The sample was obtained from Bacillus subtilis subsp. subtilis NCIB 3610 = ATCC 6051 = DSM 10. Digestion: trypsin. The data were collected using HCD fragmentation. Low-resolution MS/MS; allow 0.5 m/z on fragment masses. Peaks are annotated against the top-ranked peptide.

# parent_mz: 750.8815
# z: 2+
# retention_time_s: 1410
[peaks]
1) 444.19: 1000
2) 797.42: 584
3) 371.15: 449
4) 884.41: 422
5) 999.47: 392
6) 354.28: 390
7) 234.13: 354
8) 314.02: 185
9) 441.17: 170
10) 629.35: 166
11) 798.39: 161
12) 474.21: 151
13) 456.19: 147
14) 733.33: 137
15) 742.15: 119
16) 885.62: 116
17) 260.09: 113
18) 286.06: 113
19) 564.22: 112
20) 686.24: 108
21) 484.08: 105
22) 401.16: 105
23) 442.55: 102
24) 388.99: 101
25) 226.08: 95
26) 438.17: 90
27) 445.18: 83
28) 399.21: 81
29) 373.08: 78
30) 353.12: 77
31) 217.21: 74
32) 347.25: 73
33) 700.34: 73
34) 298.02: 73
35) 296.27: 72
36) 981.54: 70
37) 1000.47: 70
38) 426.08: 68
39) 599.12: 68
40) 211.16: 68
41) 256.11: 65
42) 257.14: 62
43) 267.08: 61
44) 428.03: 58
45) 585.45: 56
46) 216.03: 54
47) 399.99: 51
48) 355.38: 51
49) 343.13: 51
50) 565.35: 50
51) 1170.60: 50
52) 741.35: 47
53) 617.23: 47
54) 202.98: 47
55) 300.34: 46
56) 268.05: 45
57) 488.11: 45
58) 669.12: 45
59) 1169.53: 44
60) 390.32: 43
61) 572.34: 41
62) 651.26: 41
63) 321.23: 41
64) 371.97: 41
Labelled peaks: y(2) = 234.13, y(3) = 347.25, y(4) = 444.19, y(5) = 572.34, y(6) = 629.35, y(7) = 700.34, y(8) = 797.42, y(8)^2 = 399.21, y(9) = 884.41, y(9)^2 = 442.55, y(10) = 999.47, y(12) = 1169.53, y(12)^2 = 585.45, b(4) = 388.99, b(6) = 617.23, y(2)-18 = 216.03, y(10)-18 = 981.54, b(3)-18 = 314.02, b(4)-18 = 371.15, b(5)-18 = 484.08, b(6)-18 = 599.12, a(5) = 474.21, b(7)-18 or y(14)^2 = 686.24, b(4)-18 13C = 371.97, y(4) 13C = 445.18, y(8) 13C = 798.39, y(10) 13C = 1000.47
Suggested sequence: ESDGLDSPAGKPLSK - near certain
Mods: none | Chemical formula: C63H105N17O25 | Calculated mass: 1499.7468 Da | Precursor error: +1.1 ppm | Share of listed intensity explained: 62% | Bonds covered: 11 of 14